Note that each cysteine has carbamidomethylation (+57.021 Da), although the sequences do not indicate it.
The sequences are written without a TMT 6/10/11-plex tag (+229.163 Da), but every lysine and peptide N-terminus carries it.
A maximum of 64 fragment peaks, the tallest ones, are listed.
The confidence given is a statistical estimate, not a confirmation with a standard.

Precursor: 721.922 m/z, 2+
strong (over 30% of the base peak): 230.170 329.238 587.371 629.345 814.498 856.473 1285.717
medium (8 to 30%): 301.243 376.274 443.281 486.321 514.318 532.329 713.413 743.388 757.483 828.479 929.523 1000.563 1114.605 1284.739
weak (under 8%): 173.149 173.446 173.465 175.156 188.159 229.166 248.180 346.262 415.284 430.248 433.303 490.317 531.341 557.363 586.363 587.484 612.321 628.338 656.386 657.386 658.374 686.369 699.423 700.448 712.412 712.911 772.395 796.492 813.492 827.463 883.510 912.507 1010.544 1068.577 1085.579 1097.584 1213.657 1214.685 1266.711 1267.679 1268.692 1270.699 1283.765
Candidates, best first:
1) VNAN[Deamidated]GGLPGGK, 99%
Chemical formula: C57[13C]8H109N15[15N]2O19; Theoretical neutral mass: 1441.8295 Da; Bond coverage: 10 of 10; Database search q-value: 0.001; Neutral mass: 1441.829 Da; Stretches of unproven order: none
Fragment ions: 230.170 (tag ion), 301.243 (a1), 329.238 (b1), 376.274 (y1), 415.284 (a2), 443.281 (b2), 486.321 (a3), 490.317 (y3), 514.318 (b3), 587.371 (y4), 612.321 (b4-NH3), 629.345 (b4), 658.374 (a5), 686.369 (b5), 700.448 (y5), 712.911 (precursor-H2O++), 713.413 (precursor-NH3++), 743.388 (b6), 757.483 (y6), 814.498 (y7), 828.479 (a7), 856.473 (b7), 912.507 (y8-NH3), 929.523 (y8), 1000.563 (y9), 1010.544 (b9), 1097.584 (y10-NH3), 1114.605 (y10)

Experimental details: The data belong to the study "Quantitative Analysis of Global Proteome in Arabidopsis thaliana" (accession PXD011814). The sample is from Arabidopsis thaliana. Recorded for this sample: material: seedling. The protease used was trypsin. Instrument = Q Exactive; fragmentation = HCD.